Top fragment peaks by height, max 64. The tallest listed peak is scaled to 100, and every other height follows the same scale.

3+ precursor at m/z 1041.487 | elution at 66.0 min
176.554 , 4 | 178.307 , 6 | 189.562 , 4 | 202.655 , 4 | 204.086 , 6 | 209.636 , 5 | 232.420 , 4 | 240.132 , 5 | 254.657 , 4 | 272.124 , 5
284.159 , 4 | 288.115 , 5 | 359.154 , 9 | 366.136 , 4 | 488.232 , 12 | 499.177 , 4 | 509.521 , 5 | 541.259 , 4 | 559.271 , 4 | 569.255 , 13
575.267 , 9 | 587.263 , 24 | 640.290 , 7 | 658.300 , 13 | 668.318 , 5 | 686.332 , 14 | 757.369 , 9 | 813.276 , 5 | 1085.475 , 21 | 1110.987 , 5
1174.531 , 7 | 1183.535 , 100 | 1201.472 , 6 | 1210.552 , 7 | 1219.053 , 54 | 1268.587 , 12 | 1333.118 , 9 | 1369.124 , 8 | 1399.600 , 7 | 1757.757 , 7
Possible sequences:
1. VSAEAEVAPVSPEVTQEVVEEHC[Carbamidomethyl]ASPEDK | fairly confident
Mods: carbamidomethylation on C23
Monoisotopic mass: 3121.4398 Da
Matched intensity: 79%
Protein: Microtubule-associated protein 1B (MAP1B, P46821)
Protein positions: 1288-1316
Species: Homo sapiens
Precursor neutral mass: 3121.439 Da
Annotation:
1183.535	y21++
1219.053	y22++
587.263	b6
1085.475	y19++
686.332	b7
569.255	b6-H2O
1268.587	y23++
488.232	y4
1333.118	y24++
359.154	internal-TQE
757.369	b8
575.267	y5
1210.552	y22-NH3++
1399.600	y12
1174.531	y21-H2O++
1757.757	y15
1201.472	y10
272.124	internal-AEA
668.318	b7-H2O
240.132	b3-H2O
288.115	internal-SAE
559.271	a6
284.159	internal-PVS

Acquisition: Material from Homo sapiens was analysed. Exploratory study of the proteome of neuromelanin granules and the surrounding substantia nigra tissue, isolated by laser microdissection from post-mortem brains of dementia with Lewy bodies cases and healthy controls. Global label-free data-dependent proteomics was validated by targeted parallel reaction monitoring. The protease used was trypsin. The fragmentation method was HCD, and the measurements were made on Orbitrap Fusion Lumos.